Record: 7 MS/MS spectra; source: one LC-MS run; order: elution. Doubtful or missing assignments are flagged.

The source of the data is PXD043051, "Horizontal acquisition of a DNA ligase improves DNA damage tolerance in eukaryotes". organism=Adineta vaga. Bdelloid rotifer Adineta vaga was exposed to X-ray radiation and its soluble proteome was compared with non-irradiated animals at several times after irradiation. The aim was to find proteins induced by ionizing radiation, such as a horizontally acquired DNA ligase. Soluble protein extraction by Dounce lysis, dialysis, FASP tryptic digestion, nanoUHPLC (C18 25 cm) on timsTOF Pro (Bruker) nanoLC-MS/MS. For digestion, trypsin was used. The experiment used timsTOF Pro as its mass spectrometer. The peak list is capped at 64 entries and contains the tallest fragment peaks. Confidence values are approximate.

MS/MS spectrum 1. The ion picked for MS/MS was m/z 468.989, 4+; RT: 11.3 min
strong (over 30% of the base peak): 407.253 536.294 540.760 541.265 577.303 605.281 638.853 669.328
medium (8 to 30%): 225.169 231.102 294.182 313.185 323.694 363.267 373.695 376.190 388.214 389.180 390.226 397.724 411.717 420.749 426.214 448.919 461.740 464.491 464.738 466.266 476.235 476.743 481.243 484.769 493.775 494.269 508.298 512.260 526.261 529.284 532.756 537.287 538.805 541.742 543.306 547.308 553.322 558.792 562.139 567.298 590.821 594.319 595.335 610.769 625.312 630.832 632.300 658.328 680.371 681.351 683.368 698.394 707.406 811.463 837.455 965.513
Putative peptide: no reliable match

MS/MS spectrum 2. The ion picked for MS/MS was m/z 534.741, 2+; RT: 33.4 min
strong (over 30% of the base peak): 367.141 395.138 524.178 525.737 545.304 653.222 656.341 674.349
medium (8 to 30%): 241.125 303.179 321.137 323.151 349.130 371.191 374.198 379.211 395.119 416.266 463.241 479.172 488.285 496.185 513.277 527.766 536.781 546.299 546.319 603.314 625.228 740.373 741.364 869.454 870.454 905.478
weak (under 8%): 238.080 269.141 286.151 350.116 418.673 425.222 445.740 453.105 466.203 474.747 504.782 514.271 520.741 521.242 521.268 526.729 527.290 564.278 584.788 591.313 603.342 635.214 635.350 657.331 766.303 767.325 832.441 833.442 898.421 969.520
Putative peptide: not identified

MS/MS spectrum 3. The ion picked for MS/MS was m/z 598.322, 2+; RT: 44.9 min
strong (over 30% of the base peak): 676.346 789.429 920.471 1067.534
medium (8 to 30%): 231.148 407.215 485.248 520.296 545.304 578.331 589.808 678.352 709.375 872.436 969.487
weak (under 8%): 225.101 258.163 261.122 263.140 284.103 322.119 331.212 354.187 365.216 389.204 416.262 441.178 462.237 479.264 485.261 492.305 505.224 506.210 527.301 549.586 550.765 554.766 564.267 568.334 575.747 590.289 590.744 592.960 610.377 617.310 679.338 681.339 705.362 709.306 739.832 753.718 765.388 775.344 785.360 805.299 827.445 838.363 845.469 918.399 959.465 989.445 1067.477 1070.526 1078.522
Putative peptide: KFMLMEQLR (confidence 0.95)
Modified residues: none; Monoisotopic mass: 1194.6253 Da; Order not shown by the fragments: Q7-R9
Assigned peaks:
258.163  b2-H2O
389.204  b3-H2O
407.215  b3
416.262  y3
492.305  a4
520.296  b4
545.304  y4
589.808  precursor-NH3^2
676.346  y5
789.429  y6
920.471  y7
1067.534  y8

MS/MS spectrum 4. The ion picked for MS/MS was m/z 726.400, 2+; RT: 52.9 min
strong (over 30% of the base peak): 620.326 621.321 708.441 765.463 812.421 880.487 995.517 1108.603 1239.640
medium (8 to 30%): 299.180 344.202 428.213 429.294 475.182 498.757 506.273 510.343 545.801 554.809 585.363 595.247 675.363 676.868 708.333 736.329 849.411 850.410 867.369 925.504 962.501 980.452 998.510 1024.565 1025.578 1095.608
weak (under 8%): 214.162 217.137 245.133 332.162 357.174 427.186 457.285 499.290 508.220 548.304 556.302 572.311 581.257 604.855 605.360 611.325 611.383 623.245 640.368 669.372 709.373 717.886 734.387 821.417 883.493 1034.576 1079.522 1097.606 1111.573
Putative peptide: NELAVLHQMIQR (confidence 0.85) or none of these (confidence 0.15)
Modified residues: none; Monoisotopic mass: 1450.7715 Da; Order not shown by the fragments: Q8-R12
Assigned peaks:
357.174  b3
428.213  b4
548.304  y9^2
604.855  y10^2
640.368  b6
669.372  y11^2
675.363  y5
717.886  precursor-NH3^2
812.421  y6
925.504  y7
1024.565  y8
1095.608  y9

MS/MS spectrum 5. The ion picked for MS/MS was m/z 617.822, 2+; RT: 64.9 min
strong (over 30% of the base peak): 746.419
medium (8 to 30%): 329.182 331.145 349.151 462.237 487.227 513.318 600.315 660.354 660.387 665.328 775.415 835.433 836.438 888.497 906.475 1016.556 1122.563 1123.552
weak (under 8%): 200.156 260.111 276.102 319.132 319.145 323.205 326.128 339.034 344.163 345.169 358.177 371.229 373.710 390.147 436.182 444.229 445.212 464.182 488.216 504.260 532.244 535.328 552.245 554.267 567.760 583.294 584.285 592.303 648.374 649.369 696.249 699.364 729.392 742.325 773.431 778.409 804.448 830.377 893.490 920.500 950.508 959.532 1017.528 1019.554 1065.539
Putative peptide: SMGALDFPQLR (confidence 0.95)
Modified residues: none; Monoisotopic mass: 1233.6176 Da; Order not shown by the fragments: S1-M2, P8-R11
Assigned peaks:
276.102  b3
513.318  y4
660.387  y5
775.415  y6
888.497  y7
959.532  y8
1016.556  y9

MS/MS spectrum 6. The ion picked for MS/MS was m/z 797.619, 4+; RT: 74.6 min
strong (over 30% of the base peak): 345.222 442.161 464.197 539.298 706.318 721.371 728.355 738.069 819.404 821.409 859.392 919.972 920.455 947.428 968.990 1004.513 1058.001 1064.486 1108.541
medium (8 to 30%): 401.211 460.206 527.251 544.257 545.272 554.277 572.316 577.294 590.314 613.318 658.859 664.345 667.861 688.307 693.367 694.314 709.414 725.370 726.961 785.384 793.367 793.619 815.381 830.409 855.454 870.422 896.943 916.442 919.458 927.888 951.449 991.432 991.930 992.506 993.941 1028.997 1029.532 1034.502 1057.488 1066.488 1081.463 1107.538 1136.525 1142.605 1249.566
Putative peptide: no confident match

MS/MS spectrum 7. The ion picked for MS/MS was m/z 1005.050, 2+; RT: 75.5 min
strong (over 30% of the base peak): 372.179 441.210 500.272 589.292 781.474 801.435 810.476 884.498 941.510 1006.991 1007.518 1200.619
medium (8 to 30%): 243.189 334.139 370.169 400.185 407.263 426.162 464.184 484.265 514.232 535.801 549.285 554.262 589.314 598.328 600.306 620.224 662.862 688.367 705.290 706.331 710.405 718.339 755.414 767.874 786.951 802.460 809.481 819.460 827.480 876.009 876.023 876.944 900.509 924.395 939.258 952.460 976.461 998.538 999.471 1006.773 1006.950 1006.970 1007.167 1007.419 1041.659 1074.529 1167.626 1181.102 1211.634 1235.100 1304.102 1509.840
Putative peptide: no confident match